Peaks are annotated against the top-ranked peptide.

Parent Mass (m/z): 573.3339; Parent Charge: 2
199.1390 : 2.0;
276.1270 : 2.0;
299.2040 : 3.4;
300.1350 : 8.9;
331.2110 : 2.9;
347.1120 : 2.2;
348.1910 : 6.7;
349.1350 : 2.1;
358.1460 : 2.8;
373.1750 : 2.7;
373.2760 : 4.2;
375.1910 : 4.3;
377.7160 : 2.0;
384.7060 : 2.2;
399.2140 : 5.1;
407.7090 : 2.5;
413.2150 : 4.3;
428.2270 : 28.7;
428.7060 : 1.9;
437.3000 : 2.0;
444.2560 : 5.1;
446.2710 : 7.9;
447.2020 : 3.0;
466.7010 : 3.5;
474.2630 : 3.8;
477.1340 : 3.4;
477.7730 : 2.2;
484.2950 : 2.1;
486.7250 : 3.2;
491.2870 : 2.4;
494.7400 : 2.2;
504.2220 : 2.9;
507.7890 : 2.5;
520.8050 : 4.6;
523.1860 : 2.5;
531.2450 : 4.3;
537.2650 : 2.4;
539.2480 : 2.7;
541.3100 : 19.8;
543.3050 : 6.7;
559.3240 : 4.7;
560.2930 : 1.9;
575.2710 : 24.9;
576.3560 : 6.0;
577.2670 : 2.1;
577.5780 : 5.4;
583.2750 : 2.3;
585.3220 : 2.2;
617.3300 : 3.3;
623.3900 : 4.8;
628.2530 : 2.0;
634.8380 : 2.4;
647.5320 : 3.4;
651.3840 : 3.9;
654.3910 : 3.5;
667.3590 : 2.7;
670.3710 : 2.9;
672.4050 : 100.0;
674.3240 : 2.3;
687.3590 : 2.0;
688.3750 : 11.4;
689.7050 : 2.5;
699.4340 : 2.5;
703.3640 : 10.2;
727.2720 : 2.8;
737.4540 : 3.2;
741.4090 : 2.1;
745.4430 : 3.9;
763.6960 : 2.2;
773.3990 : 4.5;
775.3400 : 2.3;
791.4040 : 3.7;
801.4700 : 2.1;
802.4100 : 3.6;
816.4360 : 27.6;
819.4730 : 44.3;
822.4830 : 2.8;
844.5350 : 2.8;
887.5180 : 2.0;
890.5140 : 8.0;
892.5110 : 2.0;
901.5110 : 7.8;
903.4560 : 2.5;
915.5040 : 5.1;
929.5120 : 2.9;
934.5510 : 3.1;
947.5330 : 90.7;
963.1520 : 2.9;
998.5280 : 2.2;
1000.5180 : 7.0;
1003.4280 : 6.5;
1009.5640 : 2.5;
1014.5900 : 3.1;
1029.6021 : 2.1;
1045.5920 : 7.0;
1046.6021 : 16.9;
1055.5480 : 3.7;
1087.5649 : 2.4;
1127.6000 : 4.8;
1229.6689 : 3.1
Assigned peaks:
b2+: 199.1390
int. PMA: 300.1350
y3+: 373.2760
int. PMAK: 428.2270
int. MAKL: 444.2560
a5+: 446.2710
int. AFPM: 447.2020
b5+: 474.2630
b10++: 507.7890
int. PMAKL: 541.3100
y6+: 672.4050
b8+: 773.3990
y7+: 819.4730
y8+: 890.5140
b9+: 901.5110
y9+: 947.5330
b10+: 1014.5900
y10+: 1046.6021
Sequence: VVGAFPMAKLL
Match probability: 99%
Mods: none
Chemical formula: C55H92N12O12S
Explained intensity: 53%
Backbone bonds with an ion: 8 of 10
Precursor neutral mass: 1144.653 Da
Residues the ladder does not order: P6-A8

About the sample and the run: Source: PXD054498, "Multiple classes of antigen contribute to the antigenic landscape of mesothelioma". The sample under study is from Homo sapiens. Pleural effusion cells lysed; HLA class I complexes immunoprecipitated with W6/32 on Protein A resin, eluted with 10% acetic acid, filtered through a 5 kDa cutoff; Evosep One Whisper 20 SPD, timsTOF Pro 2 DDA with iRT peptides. Conditions of this sample: material: pleural effusion cells; clinical group: epithelioid malignant pleural mesothelioma; extract: HLA class I peptides (W6/32 immunoprecipitation). Enzyme: none (no digestion step). For these measurements the instrument was Bruker Daltonics timsTOF series.